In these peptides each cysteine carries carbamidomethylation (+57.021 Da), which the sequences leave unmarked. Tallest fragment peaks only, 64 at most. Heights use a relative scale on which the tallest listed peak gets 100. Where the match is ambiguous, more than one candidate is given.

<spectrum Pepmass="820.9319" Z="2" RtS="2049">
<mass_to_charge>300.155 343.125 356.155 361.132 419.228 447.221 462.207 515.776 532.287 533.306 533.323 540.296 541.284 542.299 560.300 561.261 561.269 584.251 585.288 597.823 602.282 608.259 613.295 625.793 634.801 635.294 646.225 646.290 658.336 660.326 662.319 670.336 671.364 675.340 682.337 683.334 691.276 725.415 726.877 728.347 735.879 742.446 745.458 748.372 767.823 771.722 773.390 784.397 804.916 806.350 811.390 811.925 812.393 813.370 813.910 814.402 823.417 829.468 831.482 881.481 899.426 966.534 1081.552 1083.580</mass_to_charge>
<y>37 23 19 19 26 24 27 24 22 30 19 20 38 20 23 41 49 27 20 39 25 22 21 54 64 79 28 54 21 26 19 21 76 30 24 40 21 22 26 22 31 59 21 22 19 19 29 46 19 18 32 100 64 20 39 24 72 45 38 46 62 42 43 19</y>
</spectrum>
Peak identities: 742.446 = y7 | 829.468 = y8 +S | 966.534 = y9 +H | 1081.552 = y10 +D | 541.284 = y10++ | 597.823 = y11++ +L | 671.364 = y12++ +F | 735.879 = y13++ +E | 300.155 = b3 +GIE | 447.221 = b4 +F | 560.300 = b5 +L | 675.340 = b6 +D | 812.393 = b7 +H | 899.426 = b8 +S | 634.801 = b12++ | 725.415 = y7-NH3 | 532.287 = y10-H2O++ | 726.877 = y13-H2O++ | 542.299 = b5-H2O | 625.793 = b12-H2O++ | 682.337 = b13-H2O++ | 419.228 = a4 | 784.397 = a7 | 811.925 = p-H2O++ | 356.155 = SPGN internal
Sequences that fit:
1. GIEFLDHSPGNTLIK (prob. 99%)
Modifications: none
Theoretical neutral mass: 1639.8570 Da
Mass error: -4.7 ppm
Share of listed intensity explained: 48%
Cleavages seen: 8 of 14
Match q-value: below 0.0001
Neutral mass: 1639.849 Da

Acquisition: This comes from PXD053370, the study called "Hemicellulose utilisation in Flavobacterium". The sample under study is from Flavobacterium sp. F52. Sample details: strain: DSM2064 (UW101); material: whole cells; medium: minimal A medium with xyloglucan. Peptides were generated by digestion with trypsin. Spectrometer: Orbitrap Fusion.